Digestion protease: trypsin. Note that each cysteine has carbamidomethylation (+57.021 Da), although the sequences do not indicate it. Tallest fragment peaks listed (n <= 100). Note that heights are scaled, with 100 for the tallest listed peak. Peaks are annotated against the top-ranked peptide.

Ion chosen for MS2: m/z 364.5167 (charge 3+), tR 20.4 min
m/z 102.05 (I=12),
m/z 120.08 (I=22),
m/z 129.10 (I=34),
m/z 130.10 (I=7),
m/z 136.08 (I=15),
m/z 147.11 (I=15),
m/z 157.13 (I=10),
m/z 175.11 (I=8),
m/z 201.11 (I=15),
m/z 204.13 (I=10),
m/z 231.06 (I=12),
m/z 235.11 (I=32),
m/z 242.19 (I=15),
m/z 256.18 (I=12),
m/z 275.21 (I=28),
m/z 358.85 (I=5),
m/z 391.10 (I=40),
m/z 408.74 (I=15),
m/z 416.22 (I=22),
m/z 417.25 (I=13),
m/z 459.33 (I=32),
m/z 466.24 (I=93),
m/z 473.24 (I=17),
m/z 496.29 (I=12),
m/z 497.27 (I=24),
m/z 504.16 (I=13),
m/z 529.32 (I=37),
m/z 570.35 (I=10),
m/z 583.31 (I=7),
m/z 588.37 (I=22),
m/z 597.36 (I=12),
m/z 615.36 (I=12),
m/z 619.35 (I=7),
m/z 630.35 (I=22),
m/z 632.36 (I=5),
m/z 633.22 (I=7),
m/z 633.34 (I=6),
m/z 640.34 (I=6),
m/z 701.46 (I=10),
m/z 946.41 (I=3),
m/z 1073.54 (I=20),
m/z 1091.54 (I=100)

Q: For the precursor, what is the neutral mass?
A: 1090.528 Da, found by subtracting 1.00728 from the m/z and multiplying the difference by 3.

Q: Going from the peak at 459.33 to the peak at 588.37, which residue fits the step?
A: The gap comes to 129.04. The residue that fits is glutamate (E), residue mass 129.04.

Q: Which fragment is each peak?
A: {"147.11": "y(1) +K", "275.21": "y(2) +K", "459.33": "y(4) +AL", "588.37": "y(5) +E", "701.46": "y(6) +L", "408.74": "y(7)^2+ +D", "466.24": "y(8)^2+ +D", "391.10": "b(3) +CDD", "504.16": "b(4) +L", "633.22": "b(5) +E", "473.24": "b(8)^2+ +ALK", "129.10": "y(1)-H2O", "570.35": "y(5)-H2O", "358.85": "prec-NH3^3+", "1091.54": "prec", "130.10": "y(1)-H2O M+1"}

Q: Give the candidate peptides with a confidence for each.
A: CDDLEALKK [0.99]